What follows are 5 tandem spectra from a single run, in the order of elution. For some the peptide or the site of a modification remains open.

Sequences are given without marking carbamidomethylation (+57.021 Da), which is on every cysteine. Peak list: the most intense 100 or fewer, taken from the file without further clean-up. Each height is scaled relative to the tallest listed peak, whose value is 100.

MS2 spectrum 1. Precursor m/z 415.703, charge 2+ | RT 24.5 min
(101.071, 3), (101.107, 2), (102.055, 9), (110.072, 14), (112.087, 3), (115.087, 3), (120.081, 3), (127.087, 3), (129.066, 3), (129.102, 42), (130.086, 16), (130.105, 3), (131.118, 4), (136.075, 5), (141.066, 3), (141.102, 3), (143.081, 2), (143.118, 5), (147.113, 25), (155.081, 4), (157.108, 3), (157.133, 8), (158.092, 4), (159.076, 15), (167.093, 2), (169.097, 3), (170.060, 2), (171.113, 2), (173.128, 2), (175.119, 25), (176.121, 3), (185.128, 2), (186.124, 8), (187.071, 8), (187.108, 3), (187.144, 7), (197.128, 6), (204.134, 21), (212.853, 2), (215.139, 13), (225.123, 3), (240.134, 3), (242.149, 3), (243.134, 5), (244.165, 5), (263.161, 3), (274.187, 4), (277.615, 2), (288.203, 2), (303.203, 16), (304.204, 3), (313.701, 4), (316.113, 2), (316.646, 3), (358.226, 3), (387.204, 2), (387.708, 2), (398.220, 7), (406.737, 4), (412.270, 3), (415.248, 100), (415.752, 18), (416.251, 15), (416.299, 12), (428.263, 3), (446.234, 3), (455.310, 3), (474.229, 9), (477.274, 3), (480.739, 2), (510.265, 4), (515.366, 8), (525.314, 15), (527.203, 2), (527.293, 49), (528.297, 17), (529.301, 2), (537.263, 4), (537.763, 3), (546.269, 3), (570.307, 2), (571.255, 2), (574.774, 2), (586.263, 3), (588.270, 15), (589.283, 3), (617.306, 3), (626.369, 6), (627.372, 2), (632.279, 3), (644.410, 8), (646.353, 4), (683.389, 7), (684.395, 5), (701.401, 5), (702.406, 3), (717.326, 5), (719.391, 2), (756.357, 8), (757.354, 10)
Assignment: TGTPSDPR
Assignment confidence: 55%
Close rivals: nothing close
Observed mass: 829.391 Da
Peak assignments:
  175.12 y1+
  159.08 b2+
  474.23 y4+
  158.09 y1-NH3+
  141.07 b2-H2O+
  112.09 imm(R-NH3)
  176.12 y1+ iso1
  157.11 y1-H2O+
  387.20 y3+

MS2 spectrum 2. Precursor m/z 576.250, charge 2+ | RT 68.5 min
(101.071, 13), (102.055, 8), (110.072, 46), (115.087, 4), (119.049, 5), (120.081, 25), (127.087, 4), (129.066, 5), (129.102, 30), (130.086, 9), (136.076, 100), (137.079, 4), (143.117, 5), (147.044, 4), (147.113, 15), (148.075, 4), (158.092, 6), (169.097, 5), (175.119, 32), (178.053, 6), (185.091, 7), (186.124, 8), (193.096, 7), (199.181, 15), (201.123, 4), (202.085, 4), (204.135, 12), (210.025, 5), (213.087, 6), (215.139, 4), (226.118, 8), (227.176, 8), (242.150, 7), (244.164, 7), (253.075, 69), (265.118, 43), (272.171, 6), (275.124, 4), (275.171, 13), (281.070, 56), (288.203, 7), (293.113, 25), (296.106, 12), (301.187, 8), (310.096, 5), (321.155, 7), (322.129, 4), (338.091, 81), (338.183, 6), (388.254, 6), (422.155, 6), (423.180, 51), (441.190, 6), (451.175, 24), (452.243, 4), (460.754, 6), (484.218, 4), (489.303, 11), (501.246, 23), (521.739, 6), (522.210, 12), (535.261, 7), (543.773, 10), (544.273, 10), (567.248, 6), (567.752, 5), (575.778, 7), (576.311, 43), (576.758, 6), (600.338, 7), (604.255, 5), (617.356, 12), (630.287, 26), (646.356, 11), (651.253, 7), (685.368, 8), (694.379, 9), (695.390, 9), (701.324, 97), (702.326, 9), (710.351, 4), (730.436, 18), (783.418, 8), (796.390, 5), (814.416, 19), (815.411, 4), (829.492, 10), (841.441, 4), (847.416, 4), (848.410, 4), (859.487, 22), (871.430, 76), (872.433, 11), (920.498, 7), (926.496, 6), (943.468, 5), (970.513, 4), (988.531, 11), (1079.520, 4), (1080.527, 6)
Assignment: no confident match
Observed mass: 1150.485 Da

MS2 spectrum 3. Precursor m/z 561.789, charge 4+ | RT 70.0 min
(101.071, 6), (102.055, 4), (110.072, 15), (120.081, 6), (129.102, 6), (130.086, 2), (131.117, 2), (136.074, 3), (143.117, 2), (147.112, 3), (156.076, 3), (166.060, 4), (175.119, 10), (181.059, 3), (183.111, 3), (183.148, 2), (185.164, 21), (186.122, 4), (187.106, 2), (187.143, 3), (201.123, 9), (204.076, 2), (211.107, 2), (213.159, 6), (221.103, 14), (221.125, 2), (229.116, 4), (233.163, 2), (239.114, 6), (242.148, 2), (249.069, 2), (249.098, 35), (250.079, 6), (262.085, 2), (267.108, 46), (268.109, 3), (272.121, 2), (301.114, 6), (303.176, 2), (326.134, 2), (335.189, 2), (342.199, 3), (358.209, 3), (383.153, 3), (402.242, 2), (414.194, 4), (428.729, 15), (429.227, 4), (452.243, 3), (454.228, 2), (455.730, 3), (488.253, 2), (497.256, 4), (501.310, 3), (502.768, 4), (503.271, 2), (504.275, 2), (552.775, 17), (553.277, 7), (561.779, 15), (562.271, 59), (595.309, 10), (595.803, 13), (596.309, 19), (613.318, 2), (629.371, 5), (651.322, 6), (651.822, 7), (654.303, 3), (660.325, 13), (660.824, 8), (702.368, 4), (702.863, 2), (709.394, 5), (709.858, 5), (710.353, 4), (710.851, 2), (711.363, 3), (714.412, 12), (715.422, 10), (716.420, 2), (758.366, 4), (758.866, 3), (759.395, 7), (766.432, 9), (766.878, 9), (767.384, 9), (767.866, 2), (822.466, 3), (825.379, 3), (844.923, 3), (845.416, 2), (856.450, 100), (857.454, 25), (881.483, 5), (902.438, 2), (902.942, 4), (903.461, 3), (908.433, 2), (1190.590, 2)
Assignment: no peptide assigned
Observed mass: 2243.127 Da

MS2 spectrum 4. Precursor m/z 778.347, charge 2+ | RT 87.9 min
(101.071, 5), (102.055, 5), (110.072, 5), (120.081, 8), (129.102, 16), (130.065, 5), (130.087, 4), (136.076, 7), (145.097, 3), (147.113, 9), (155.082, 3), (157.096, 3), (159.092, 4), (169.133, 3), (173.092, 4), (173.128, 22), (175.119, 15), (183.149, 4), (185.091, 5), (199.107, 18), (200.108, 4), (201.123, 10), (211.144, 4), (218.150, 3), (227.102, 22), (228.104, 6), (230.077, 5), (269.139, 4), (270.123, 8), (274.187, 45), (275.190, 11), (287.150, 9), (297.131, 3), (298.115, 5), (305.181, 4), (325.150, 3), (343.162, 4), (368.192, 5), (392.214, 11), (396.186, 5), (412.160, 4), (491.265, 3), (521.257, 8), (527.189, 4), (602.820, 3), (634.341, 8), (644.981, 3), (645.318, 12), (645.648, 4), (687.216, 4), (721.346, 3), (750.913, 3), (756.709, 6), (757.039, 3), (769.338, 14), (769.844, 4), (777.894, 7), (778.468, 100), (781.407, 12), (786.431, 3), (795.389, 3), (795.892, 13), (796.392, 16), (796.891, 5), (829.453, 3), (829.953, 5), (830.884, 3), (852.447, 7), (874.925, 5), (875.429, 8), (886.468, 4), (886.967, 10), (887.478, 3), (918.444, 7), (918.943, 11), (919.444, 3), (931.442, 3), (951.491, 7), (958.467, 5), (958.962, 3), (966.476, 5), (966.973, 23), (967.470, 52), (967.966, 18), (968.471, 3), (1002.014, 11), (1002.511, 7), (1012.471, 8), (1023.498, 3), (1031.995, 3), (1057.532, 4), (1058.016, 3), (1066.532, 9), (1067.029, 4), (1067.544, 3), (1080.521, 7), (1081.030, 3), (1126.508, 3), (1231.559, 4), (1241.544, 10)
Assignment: no peptide assigned
Observed mass: 1554.679 Da

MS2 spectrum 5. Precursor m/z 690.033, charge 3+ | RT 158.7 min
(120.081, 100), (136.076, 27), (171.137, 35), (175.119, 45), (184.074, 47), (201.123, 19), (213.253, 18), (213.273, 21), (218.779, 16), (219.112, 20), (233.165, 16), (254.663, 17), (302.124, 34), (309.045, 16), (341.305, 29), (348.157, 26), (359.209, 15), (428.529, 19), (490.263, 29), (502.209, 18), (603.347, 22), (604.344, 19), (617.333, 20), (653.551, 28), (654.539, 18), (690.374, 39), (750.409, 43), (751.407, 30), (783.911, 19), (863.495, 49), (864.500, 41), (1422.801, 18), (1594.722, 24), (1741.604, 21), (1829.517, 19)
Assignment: unassigned
Observed mass: 2067.077 Da

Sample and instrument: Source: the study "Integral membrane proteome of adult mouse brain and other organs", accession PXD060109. Source organism: Mus musculus. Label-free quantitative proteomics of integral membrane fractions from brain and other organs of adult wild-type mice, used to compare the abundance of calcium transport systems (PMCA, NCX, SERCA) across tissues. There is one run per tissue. Sample details: genotype: wild type; material: lung; extract: integral membrane fraction (carbonate-extracted); time: adult. Enzymatic digestion was performed using trypsin.